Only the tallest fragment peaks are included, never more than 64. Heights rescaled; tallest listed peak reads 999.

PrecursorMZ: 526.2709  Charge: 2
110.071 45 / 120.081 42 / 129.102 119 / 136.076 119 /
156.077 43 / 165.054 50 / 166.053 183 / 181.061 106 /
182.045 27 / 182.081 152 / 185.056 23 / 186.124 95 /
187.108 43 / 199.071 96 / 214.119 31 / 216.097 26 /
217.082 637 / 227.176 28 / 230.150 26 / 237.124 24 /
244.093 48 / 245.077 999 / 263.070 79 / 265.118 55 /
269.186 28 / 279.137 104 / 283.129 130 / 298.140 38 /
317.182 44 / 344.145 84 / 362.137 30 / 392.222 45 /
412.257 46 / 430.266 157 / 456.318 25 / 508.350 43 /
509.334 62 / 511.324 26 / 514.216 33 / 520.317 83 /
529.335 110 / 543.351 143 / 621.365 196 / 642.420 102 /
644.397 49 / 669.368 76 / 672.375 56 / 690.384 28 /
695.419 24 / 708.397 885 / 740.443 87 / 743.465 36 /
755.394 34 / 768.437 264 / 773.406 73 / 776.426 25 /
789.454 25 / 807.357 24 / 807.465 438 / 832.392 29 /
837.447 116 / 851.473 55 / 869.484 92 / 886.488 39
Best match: DEVSTKILM[+15.9949] [99%]
Formula: C44H78N10O17S
Calculated monoisotopic mass: 1050.5267 Da
Species: Homo sapiens
Residues whose order the peaks leave open: D1-E2
Peak annotations: 166.05: y1 | 279.14: y2 | 392.22: y3 | 520.32: y4 | 621.37: y5 | 708.40: y6 | 807.47: y7 | 245.08: b2 | 344.15: b3 | 773.41: b7 | 886.49: b8 | 456.32: y4-CH4SO | 644.40: y6-CH4SO | 690.38: y6-H2O | 743.47: y7-CH4SO | 789.45: y7-H2O | 514.22: b5-H2O | 755.39: b7-H2O | 217.08: a2 | 187.11: int VS | 227.18: int IL | 230.15: int TK | 317.18: int STK | 430.27: int STKI

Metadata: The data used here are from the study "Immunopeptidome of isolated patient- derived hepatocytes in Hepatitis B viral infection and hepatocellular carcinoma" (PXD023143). Sample source (organism): Homo sapiens. HLA-I immunoprecipitation from isolated hepatocytes; peptides eluted with 0.15% TFA, 10 kDa filtered, C18/HLB desalted; nanoLC (50 cm C18, 2 h gradient) on Orbitrap Fusion Lumos, positive mode, DDA with HCD fragmentation. Recorded for this sample: extract: HLA-I bound peptides (immunoprecipitation). The samples were not digested with a protease. The fragmentation method was HCD, and the measurements were made on Orbitrap Fusion Lumos.